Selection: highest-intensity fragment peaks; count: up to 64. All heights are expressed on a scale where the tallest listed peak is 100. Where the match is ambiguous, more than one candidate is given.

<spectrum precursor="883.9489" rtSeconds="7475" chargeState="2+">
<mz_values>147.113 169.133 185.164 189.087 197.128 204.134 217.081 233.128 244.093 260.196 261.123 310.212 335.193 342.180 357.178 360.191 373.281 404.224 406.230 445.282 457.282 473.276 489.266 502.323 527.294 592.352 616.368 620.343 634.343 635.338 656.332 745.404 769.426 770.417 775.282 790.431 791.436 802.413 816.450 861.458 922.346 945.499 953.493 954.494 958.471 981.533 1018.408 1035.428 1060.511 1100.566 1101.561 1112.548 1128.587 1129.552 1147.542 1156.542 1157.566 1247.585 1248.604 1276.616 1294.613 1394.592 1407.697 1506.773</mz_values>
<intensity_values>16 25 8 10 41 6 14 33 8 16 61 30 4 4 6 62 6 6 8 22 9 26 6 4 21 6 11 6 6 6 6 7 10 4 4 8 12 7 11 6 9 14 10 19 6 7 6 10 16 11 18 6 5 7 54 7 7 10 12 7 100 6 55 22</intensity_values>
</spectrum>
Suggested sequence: YPVIFSDEAENEILK
Est. probability: 99%
Chemical formula: C81H123N17O27
Matched intensity: 68%
From protein: tRNA (N6-threonylcarbamoyladenosine(37)-N6)-methyltransferase TrmO (B9G79_07895, A0A1Z3N7S6)
Position in protein: 165-179
Measured neutral mass: 1765.883 Da
Assigned peaks: y1 147.113; PV-28 internal 169.133; PV internal 197.128; a2 233.128; EN internal 244.093; y2 260.196; b2 261.123; PVI internal 310.212; b3-18 342.180; NEI internal 357.178; b3 360.191; y3 373.281; a4 445.282; PVIF internal 457.282; b4 473.276; y4 502.323; a5 592.352; y5 616.368; b5 620.343; y6 745.404; y14^2+ 802.413; y7 816.450; y9 1060.511; y10 1147.542; y11-18 1276.616; y11 1294.613; y12 1407.697; y13 1506.773
Probable second peptide in the scan: SEEGNFFYGVEVASTK, 2+, precursor 882.41. Ions: b2 217.081; y3 335.193; y4 406.230; y6 634.343; y8 790.431; y9 953.493; y10 1100.566

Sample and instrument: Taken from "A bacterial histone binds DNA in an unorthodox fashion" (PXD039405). The sample: organism: Bdellovibrio bacteriovorus; material: cells; extract: whole cell extract; method: Q Exactive, HCD, 120 min gradient. Digested with trypsin. Method used for fragmentation: HCD.